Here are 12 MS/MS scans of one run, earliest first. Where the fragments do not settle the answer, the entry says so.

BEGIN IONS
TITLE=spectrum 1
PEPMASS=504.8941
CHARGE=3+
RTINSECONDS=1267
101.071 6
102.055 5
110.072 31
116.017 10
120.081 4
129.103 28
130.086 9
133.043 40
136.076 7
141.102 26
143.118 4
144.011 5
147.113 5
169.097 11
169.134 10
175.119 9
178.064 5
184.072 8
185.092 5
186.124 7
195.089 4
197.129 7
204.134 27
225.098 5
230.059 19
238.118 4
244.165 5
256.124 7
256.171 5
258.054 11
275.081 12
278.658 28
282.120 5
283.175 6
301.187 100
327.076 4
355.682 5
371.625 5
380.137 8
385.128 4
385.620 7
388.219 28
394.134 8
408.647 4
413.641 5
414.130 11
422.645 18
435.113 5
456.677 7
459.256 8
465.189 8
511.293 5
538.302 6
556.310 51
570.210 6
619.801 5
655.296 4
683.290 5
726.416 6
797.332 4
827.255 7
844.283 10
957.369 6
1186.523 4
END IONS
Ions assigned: -
Peptide call: none found

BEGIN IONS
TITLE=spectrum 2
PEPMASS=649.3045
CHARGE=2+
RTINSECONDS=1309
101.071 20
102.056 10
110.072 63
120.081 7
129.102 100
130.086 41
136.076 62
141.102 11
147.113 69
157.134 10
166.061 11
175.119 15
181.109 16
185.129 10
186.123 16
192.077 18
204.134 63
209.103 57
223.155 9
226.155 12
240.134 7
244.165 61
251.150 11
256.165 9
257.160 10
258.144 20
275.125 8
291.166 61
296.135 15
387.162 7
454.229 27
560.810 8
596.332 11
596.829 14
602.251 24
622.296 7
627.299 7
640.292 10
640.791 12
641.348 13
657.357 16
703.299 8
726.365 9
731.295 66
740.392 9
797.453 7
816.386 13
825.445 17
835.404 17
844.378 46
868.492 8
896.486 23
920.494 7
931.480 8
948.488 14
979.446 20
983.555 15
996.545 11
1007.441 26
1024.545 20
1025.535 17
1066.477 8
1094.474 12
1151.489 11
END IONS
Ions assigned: 147.113 = y(1), 204.134 = y(2), 291.166 = y(3), 454.229 = y(4), 387.162 = b(3), 602.251 = b(5), 731.295 = b(6), 844.378 = b(7), 1007.441 = b(8), 1094.474 = b(9), 1151.489 = b(10), 129.102 = y(1)-H2O, 130.086 = y(1)-NH3, 186.123 = y(2)-H2O, 703.299 = a(6), 816.386 = a(7), 979.446 = a(8), 1066.477 = a(9), 640.791 = precursor-NH3^2+, 102.056 = E immonium, 136.076 = Y immonium
Peptide call: RDN[Deamidated]TNEIYSGK
Estimated confidence: probable
Also possible: RDNTN[Deamidated]EIYSGK (unlikely)
Elemental formula: C53H84N16O22 | Intensity explained: 51% | Backbone bonds with an ion: 7 of 10 | Stretches of unproven order: R1-N3, T4-N5

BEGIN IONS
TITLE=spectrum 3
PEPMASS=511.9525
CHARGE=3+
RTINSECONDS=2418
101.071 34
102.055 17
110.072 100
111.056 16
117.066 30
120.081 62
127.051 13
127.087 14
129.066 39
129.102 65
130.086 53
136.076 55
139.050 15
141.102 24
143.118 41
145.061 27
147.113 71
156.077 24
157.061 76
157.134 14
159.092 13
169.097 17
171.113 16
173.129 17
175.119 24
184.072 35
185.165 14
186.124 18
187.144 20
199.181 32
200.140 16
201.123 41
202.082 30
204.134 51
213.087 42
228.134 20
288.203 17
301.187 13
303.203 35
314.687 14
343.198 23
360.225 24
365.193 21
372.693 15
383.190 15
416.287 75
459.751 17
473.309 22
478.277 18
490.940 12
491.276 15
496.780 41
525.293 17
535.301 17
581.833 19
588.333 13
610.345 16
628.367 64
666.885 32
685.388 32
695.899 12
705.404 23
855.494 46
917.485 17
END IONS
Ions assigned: 147.113 = y(1), 303.203 = y(3), 416.287 = y(4), 628.367 = y(6), 314.687 = y(6)^2+, 855.494 = y(9), 525.293 = y(10)^2+, 581.833 = y(11)^2+, 610.345 = y(12)^2+, 666.885 = y(13)^2+, 145.061 = b(2), 202.082 = b(3), 129.102 = y(1)-H2O, 130.086 = y(1)-NH3, 127.051 = b(2)-H2O, 184.072 = b(3)-H2O, 117.066 = a(2), 228.134 = GLG internal, 365.193 = GLH[Carbamidomethyl] internal, 383.190 = AVPD internal, 478.277 = LGLH[Carbamidomethyl] internal, 110.072 = H immonium
Peptide call: GSGLGLH[Carbamidomethyl]GAVPDIGVK
Estimated confidence: possible
Also possible: [Carbamidomethyl]-GSGLGLHGAVPDIGVK (unlikely)

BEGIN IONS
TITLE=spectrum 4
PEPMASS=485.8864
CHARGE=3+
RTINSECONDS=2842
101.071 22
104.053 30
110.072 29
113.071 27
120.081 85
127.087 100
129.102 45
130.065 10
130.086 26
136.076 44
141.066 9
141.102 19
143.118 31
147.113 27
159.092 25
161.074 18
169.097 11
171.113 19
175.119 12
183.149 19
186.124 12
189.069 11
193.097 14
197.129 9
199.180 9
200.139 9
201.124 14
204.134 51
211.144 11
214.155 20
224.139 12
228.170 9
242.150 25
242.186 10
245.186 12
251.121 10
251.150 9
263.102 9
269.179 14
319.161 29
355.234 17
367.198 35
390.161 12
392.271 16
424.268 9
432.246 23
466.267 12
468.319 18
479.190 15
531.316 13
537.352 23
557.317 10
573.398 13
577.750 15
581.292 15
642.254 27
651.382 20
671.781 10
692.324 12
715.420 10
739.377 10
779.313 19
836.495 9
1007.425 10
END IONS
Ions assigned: 147.113 = y(1), 319.161 = y(2), 479.190 = y(3), 642.254 = y(4), 779.313 = y(5), 390.161 = y(5)^2+, 1007.425 = y(7), 577.750 = y(8)^2+, 671.781 = y(10)^2+, 171.113 = b(2), 129.102 = y(1)-H2O, 130.086 = y(1)-NH3, 143.118 = a(2), 104.053 = M immonium, 110.072 = H immonium, 120.081 = F immonium, 136.076 = Y immonium
Peptide call: LGMFDLHYC[Carbamidomethyl]D[Carbamidomethyl]K
Estimated confidence: likely

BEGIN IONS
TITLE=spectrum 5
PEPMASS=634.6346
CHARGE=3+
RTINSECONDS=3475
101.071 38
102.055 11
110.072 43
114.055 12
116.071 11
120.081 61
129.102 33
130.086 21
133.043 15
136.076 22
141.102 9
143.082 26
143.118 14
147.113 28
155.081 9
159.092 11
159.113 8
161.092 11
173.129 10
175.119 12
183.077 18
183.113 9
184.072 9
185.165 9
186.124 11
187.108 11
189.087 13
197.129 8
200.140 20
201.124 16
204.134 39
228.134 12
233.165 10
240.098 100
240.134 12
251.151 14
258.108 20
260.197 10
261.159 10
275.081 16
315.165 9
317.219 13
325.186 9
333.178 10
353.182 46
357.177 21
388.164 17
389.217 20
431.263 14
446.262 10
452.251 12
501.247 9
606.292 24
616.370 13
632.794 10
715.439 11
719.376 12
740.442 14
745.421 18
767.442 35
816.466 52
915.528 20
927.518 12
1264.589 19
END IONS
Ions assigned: 147.113 = y(1), 204.134 = y(2), 333.178 = y(3), 446.262 = y(4), 606.292 = y(5), 719.376 = y(6), 1264.589 = y(11), 632.794 = y(11)^2+, 275.081 = b(2), 388.164 = b(3), 501.247 = b(4), 129.102 = y(1)-H2O, 130.086 = y(1)-NH3, 186.124 = y(2)-H2O, 187.108 = y(2)-NH3, 315.165 = y(3)-H2O, 102.055 = E immonium, 110.072 = H immonium, 120.081 = F immonium, 133.043 = C(cam) immonium
Peptide call: [Carbamidomethyl]-C[Carbamidomethyl]GILHPGEDFLC[Carbamidomethyl]LEGK
Estimated confidence: likely
Also possible: [Carbamidomethyl]-C[Carbamidomethyl]GIIHPGEDFLC[Carbamidomethyl]LEGK (unlikely)

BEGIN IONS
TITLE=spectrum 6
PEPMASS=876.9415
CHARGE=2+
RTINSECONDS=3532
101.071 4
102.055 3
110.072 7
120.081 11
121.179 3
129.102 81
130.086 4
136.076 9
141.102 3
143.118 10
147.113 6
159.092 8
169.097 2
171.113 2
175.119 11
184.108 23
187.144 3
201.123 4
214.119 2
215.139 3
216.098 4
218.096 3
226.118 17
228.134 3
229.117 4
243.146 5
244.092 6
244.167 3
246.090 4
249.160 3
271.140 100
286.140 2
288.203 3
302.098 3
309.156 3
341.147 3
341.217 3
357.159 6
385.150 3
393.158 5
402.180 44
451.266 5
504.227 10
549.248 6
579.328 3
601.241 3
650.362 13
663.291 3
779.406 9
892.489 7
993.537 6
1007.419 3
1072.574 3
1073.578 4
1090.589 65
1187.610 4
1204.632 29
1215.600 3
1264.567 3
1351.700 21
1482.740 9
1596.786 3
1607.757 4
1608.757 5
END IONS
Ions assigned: 175.119 = y(1), 288.203 = y(2), 451.266 = y(3), 579.328 = y(4), 650.362 = y(5), 779.406 = y(6), 892.489 = y(7), 993.537 = y(8), 1090.589 = y(9), 1204.632 = y(10), 1351.700 = y(11), 1482.740 = y(12), 1596.786 = y(13), 271.140 = b(2), 402.180 = b(3), 549.248 = b(4), 663.291 = b(5), 1072.574 = y(9)-H2O, 1187.610 = y(10)-NH3, 385.150 = b(3)-NH3, 129.102 = a(1), 243.146 = a(2), 187.144 = TL-CO internal, 215.139 = TL internal, 218.096 = NM-CO internal, 246.090 = NM internal, 393.158 = NMF internal, 101.071 = Q immonium, 102.055 = E immonium, 120.081 = F immonium, 136.076 = Y immonium, 1073.578 = y(9)-H2O iso1
Peptide call: [Carbamidomethyl]-VNMFNPTLEAQYIR
Estimated confidence: probable
Elemental formula: C78H121N21O23S | Intensity explained: 74% | Backbone bonds with an ion: 13 of 13 | Protein match: Lactadherin (Mfge8, Q3TDU5) | Stretches of unproven order: none

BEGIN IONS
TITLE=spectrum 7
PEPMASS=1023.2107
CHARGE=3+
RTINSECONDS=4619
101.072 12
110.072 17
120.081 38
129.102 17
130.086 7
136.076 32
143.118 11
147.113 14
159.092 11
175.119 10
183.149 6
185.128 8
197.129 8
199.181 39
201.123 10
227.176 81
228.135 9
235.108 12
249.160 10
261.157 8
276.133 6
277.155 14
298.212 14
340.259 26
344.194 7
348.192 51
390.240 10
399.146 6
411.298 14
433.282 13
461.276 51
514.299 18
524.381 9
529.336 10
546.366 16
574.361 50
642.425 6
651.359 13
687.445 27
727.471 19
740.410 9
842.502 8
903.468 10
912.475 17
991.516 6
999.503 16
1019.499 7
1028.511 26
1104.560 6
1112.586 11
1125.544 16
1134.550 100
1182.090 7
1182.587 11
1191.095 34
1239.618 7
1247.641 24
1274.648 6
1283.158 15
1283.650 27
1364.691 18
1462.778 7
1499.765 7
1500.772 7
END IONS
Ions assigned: 147.113 = y(1), 727.471 = y(7), 842.502 = y(8), 740.410 = b(7), 903.468 = b(8), 1274.648 = b(24)^2+, 129.102 = y(1)-H2O, 130.086 = y(1)-NH3, 120.081 = F immonium, 136.076 = Y immonium
Peptide call: GRNAEVLYSIESGNIGNSFTIDPILGSIK selected as M+3
Estimated confidence: possible
Also possible: GRNAEVLYSIESGNIGN[Deamidated]SFTIDPILGSIK selected as M+2 (unlikely)

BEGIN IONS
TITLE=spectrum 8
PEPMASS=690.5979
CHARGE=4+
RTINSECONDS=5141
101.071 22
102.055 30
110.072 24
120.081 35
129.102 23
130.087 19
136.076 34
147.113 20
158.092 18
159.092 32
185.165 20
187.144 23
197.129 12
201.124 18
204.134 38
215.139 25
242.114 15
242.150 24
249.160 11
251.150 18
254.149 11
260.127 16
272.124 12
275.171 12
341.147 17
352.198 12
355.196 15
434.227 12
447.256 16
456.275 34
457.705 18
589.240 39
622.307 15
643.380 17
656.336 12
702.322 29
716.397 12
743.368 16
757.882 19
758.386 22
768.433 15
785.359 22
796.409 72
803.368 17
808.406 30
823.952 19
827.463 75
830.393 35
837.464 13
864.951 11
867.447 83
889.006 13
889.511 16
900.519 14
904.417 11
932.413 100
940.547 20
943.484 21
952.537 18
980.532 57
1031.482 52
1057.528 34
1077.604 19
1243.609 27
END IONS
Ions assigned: 147.113 = y(1), 656.336 = y(5), 743.368 = y(6), 830.393 = y(7), 943.484 = y(8), 1057.528 = y(9), 1243.609 = y(10), 622.307 = y(10)^2+, 757.882 = y(13)^2+, 808.406 = y(14)^2+, 864.951 = y(15)^2+, 589.240 = b(5), 702.322 = b(6), 803.368 = b(7), 932.413 = b(8), 1031.482 = b(9), 129.102 = y(1)-H2O, 130.087 = y(1)-NH3, 785.359 = b(7)-H2O, 457.705 = b(8)-H2O^2+, 904.417 = a(8), 102.055 = E immonium, 110.072 = H immonium, 159.092 = W immonium, 758.386 = y(13)^2+ iso1
Peptide call: ARDMDLTEVITGTLWNLSSH[Carbamidomethyl]DSIK
Estimated confidence: possible
Also possible: ARDMDLTEVITGTLWNLSSHD[Carbamidomethyl]SIK (unlikely)

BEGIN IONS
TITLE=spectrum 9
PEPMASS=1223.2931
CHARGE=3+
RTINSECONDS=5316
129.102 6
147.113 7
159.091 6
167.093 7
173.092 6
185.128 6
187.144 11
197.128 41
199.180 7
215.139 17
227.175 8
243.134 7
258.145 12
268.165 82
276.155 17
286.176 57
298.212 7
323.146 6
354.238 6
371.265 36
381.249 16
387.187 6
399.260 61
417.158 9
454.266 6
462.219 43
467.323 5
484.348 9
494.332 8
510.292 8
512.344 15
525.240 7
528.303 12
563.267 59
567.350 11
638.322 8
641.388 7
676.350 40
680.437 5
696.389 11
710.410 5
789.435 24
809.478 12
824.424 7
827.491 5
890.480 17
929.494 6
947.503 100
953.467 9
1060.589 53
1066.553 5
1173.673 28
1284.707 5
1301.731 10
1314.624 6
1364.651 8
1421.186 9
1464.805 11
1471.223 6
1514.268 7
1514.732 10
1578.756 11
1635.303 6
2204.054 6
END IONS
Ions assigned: 147.113 = y(1), 276.155 = y(2), 462.219 = y(4), 563.267 = y(5), 676.350 = y(6), 789.435 = y(7), 890.480 = y(8), 947.503 = y(9), 1060.589 = y(10), 1173.673 = y(11), 1301.731 = y(12), 2204.054 = y(19), 1364.651 = y(23)^2+, 1421.186 = y(24)^2+, 1578.756 = y(27)^2+, 1635.303 = y(28)^2+, 215.139 = b(2), 286.176 = b(3), 399.260 = b(4), 512.344 = b(5), 641.388 = b(6), 827.491 = b(8), 1464.805 = b(13), 129.102 = y(1)-H2O, 258.145 = y(2)-H2O, 387.187 = y(3)-H2O, 929.494 = y(9)-H2O, 1284.707 = y(12)-NH3, 197.128 = b(2)-H2O, 268.165 = b(3)-H2O, 381.249 = b(4)-H2O, 494.332 = b(5)-H2O, 710.410 = b(7)-H2O, 809.478 = b(8)-H2O, 187.144 = a(2), 371.265 = a(4), 484.348 = a(5), 173.092 = TA internal, 185.128 = AL internal, 199.180 = LI-CO internal, 227.175 = LI internal, 243.134 = IE internal, 298.212 = ALI internal, 323.146 = H[Carbamidomethyl]Q internal, 417.158 = C[Carbamidomethyl]QQ internal, 525.240 = TTH[Carbamidomethyl]Q internal, 159.091 = W immonium
Peptide call: LTALIESVLTTH[Carbamidomethyl]QPTWDDC[Carbamidomethyl]QQLLGTLLTGEEK
Estimated confidence: likely

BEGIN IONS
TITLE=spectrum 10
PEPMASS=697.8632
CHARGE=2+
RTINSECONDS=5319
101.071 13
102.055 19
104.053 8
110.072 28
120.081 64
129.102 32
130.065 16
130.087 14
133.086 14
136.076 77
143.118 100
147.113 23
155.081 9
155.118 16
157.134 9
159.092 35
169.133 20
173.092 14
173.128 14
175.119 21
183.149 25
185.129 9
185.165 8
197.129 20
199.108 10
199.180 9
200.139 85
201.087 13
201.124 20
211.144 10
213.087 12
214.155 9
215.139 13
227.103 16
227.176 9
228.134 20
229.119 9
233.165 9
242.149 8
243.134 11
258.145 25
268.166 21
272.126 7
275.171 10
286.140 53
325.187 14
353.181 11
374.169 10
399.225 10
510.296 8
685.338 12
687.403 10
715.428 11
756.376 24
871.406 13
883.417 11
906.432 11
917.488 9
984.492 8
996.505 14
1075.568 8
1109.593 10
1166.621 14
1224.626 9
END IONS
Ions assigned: 147.113 = y(1), 883.417 = y(7), 996.505 = y(8), 1109.593 = y(9), 1224.626 = y(10), 286.140 = b(2), 399.225 = b(3), 129.102 = y(1)-H2O, 130.087 = y(1)-NH3, 143.118 = a(1), 258.145 = a(2), 102.055 = E immonium, 104.053 = M immonium, 120.081 = F immonium
Peptide call: [Carbamidomethyl]-LDILDMFTEIK
Estimated confidence: possible
Also possible: LD[Carbamidomethyl]ILDMFTEIK (unlikely)

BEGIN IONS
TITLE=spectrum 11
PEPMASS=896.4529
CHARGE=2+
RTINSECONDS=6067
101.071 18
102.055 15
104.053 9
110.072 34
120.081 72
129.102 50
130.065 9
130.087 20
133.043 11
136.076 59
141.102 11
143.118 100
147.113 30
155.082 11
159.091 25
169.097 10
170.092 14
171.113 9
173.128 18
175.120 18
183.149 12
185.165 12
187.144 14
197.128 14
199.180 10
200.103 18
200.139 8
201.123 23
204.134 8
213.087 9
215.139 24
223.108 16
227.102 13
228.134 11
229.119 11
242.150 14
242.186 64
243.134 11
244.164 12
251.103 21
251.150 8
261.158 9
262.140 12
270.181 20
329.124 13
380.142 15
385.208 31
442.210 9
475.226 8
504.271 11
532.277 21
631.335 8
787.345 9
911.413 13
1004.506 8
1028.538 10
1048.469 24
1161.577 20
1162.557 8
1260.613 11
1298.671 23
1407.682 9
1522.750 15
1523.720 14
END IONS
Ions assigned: 147.113 = y(1), 262.140 = y(2), 504.271 = y(4), 911.413 = y(7), 1048.469 = y(8), 1161.577 = y(9), 1260.613 = y(10), 1407.682 = y(11), 1522.750 = y(12), 171.113 = b(1), 270.181 = b(2), 385.208 = b(3), 532.277 = b(4), 631.335 = b(5), 1028.538 = b(8), 129.102 = y(1)-H2O, 130.087 = y(1)-NH3, 143.118 = a(1), 242.186 = a(2), 201.123 = ID-CO internal, 215.139 = EI-CO internal, 229.119 = ID internal, 243.134 = EI internal, 251.150 = IH internal, 102.055 = E immonium, 104.053 = M immonium, 110.072 = H immonium, 120.081 = F immonium
Peptide call: [Carbamidomethyl]-LVDFVIHFMEEIDK
Estimated confidence: probable
Elemental formula: C83H126N18O24S | Intensity explained: 57% | Backbone bonds with an ion: 11 of 13 | Stretches of unproven order: M9-E10, E11-I12

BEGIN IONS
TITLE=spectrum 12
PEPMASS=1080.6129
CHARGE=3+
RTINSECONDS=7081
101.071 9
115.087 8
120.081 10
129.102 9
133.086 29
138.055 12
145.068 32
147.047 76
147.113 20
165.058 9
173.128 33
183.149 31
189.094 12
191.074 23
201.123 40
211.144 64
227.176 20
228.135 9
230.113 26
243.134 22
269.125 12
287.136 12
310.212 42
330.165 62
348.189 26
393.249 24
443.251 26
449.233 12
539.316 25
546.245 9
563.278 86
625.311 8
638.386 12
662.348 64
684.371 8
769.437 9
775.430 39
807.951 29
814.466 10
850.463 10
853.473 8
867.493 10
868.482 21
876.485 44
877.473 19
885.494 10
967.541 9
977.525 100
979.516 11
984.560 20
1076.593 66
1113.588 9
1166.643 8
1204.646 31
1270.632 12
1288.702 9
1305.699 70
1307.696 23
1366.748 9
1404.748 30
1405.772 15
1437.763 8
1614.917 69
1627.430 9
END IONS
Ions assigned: 147.113 = y(1), 348.189 = y(3), 449.233 = y(4), 563.278 = y(5), 662.348 = y(6), 775.430 = y(7), 876.485 = y(8), 977.525 = y(9), 1076.593 = y(10), 1204.646 = y(11), 1305.699 = y(12), 1404.748 = y(13), 1614.917 = y(15), 807.951 = y(15)^2+, 201.123 = b(2), 330.165 = b(3), 443.251 = b(4), 129.102 = y(1)-H2O, 546.245 = y(5)-NH3, 867.493 = b(8)-NH3, 173.128 = a(2), 183.149 = PL-CO internal, 211.144 = PL internal, 227.176 = LL internal, 228.135 = QV internal, 230.113 = TQ internal, 243.134 = LE internal, 310.212 = PLV internal, 539.316 = PLVTQ internal, 638.386 = PLVTQV internal, 101.071 = Q immonium
Peptide call: SLEIRTLAVERLLEPLVTQVTTLVNTNSK selected as M+2
Estimated confidence: probable
Elemental formula: C142H249N39O46 | Intensity explained: 69% | Backbone bonds with an ion: 16 of 28 | Stretches of unproven order: S1-L2, R5-E14, P15-L16, N27-S28

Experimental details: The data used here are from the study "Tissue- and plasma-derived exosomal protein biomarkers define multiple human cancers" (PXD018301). The study's record names Homo sapiens and Mus musculus. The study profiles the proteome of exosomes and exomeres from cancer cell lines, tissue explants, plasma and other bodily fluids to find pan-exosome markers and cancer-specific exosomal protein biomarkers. Conditions of this sample: strain: 4T1 (breast cancer cell line); material: exosomes from cell culture supernatant; extract: sequential ultracentrifugation, tryptic digest. The digest was prepared with trypsin. Dissociation method: HCD.